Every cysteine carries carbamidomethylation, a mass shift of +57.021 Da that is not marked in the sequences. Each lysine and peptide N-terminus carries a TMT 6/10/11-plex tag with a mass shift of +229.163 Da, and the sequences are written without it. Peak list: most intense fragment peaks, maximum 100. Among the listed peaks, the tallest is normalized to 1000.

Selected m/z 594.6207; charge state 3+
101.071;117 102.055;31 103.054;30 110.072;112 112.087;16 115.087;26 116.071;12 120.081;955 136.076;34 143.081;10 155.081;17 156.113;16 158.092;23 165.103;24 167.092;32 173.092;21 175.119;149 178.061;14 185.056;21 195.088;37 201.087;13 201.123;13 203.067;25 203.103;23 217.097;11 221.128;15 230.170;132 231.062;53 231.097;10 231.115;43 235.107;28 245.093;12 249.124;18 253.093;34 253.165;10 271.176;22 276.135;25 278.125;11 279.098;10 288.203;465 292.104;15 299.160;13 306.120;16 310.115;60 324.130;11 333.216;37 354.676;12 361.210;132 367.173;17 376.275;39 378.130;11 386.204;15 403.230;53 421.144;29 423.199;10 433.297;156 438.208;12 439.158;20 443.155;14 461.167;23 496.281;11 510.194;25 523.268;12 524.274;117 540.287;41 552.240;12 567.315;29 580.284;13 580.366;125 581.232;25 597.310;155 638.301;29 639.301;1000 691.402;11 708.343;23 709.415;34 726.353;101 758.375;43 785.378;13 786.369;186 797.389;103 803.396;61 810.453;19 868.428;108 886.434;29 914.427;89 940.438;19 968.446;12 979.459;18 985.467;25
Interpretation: MYDFQAAEGHDLR
P(correct): 99%
Lower-ranked matches: none
Elemental formula: C75[13C]4H117N20[15N]O24S
Calculated monoisotopic mass: 1780.8406 Da
Precursor error: -0.2 ppm
Explained intensity: 81%
Bond coverage: 12 of 12
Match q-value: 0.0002
Neutral mass: 1780.840 Da
Specificity: one end was not made by the enzyme
Peak annotations: 175.119 y1, 288.203 y2, 403.230 y3, 540.287 y4, 597.310 y5, 299.160 y5^2, 726.353 y6, 797.389 y7, 868.428 y8, 361.210 b1, 524.274 b2, 639.301 b3, 786.369 b4, 914.427 b5, 985.467 b6, 158.092 y1-NH3, 271.176 y2-NH3, 386.204 y3-NH3, 580.284 y5-NH3, 708.343 y6-H2O, 354.676 y6-H2O^2, 979.459 y9-NH3, 968.446 b6-NH3, 333.216 a1, 496.281 a2, 758.375 a4, 886.434 a5, 115.087 int. AA-CO, 143.081 int. AA, 167.092 int. GH-CO, 173.092 int. AE-CO, 195.088 int. GH, 201.087 int. AE, 253.093 int. HD, 276.135 int. FQ, 279.098 int. YD, 306.120 int. EGH-H2O, 310.115 int. GHD, 324.130 int. EGH, 423.199 int. GHDL, 439.158 int. EGHD, 101.071 Imm-Q, 102.055 Imm-E, 110.072 Imm-H, 112.087 Imm-R-NH3, 120.081 Imm-F, 136.076 Imm-Y, 230.170 intact tag

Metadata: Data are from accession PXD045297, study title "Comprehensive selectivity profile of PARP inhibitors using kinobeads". The sample was obtained from Homo sapiens. Sample details: material: lysate mix of HEK293, K-562, HepG2 cells and placenta; method: kinobeads pull-down, TMT labelled. Proteolysis was carried out with trypsin.